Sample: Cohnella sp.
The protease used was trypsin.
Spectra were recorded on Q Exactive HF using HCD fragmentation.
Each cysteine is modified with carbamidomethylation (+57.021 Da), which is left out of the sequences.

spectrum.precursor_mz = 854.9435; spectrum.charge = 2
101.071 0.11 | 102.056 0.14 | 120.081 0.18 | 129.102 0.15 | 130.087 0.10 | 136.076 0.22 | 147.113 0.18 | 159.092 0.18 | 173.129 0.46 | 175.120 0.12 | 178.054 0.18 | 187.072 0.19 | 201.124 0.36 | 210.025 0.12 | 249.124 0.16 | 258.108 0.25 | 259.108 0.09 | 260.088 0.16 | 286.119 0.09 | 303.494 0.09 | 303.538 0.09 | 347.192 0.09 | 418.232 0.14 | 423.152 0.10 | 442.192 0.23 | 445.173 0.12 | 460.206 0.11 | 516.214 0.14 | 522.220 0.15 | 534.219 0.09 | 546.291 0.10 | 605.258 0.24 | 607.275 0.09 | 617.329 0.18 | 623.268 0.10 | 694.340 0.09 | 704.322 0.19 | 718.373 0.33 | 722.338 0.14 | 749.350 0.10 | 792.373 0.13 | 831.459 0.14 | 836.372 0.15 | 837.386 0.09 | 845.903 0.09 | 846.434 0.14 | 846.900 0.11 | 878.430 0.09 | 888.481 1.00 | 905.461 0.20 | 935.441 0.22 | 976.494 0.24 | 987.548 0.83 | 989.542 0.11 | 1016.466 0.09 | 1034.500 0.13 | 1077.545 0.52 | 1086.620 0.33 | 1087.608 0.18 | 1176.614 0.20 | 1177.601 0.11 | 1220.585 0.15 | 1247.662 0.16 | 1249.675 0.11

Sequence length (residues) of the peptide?
17 residues long.

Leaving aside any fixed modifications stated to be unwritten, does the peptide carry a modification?
The answer is no.

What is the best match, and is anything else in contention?
SLSGDYVVGLTAQAAEK
Assignment confidence: almost certain

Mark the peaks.
m/z 147.113: y1 +K
m/z 347.192: y3 +AE
m/z 418.232: y4 +A
m/z 546.291: y5 +Q
m/z 617.329: y6 +A
m/z 718.373: y7 +T
m/z 831.459: y8 +L
m/z 888.481: y9 +G
m/z 987.548: y10 +V
m/z 1086.620: y11 +V
m/z 1249.675: y12 +Y
m/z 201.124: b2 +SL
m/z 460.206: b5 +SGD
m/z 623.268: b6 +Y
m/z 722.338: b7 +V
m/z 878.430: b9 +VG
m/z 129.102: y1-H2O
m/z 130.087: y1-NH3
m/z 442.192: b5-H2O
m/z 605.258: b6-H2O
m/z 704.322: b7-H2O
m/z 173.129: a2
m/z 694.340: a7
m/z 846.434: prec-NH3 2+
m/z 260.088: int(SGD)
m/z 423.152: int(SGDY)
m/z 101.071: immonium Q
m/z 102.056: immonium E
m/z 136.076: immonium Y

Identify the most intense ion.
Peak m/z 888.481 -> y9: the last 9 residues (GLTAQAAEK), charge 1+.